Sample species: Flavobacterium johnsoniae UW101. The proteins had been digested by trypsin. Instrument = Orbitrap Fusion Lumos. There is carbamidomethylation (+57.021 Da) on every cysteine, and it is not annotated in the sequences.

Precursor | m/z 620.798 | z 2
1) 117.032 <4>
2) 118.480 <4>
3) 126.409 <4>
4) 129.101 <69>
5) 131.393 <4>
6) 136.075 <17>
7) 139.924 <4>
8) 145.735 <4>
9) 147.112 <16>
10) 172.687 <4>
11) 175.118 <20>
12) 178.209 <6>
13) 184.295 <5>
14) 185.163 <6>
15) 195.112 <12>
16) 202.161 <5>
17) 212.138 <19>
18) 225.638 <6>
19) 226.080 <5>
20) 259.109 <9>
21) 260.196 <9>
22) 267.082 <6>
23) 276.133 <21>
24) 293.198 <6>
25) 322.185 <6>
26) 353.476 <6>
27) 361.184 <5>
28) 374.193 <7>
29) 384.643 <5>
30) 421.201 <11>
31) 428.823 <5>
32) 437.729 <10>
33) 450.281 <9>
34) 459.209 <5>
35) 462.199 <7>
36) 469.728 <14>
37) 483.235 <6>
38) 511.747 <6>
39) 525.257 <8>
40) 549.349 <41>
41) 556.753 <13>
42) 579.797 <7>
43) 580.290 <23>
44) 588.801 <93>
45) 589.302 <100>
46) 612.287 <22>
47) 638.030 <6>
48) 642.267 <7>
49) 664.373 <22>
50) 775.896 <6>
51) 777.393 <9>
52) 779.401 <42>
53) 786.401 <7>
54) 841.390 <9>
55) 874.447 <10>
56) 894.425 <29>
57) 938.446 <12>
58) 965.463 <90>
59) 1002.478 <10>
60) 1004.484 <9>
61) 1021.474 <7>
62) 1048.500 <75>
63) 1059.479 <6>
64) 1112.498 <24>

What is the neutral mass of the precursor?
Computed: 1239.581 Da. Method: (m/z − 1.00728) × 2.

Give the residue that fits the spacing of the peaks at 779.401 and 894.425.
With a residue mass of 115.027, aspartate (D) matches the gap of 115.024.

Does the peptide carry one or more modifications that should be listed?
Yes; oxidation on M2.

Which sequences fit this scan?
1) KM(+15.99)ADDDVKFR, 0.99

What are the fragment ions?
ion	m/z
y1	175.118
b2-CH4SO	212.138
b2-NH3	259.109
b2	276.133
y2	322.185
y3	450.281
b4	462.199
y8++	483.235
y4	549.349
y9++	556.753
precursor-CH4SO++	588.801
precursor-CH4SO++ M+1	589.302
precursor-NH3++	612.287
y5	664.373
y6	779.401
y7	894.425
y8	965.463
b9-CH4SO	1002.478
y9-CH4SO	1048.500
y9	1112.498

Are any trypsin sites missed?
Yes: after K1 and K8 (2 in all).

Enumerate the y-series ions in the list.
y1, y2, y3, y4, y5, y6, y7, y8 and y9.

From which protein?
Probable dual-specificity RNA methyltransferase RlmN (rlmN, A5FJ06), residues 207 to 216.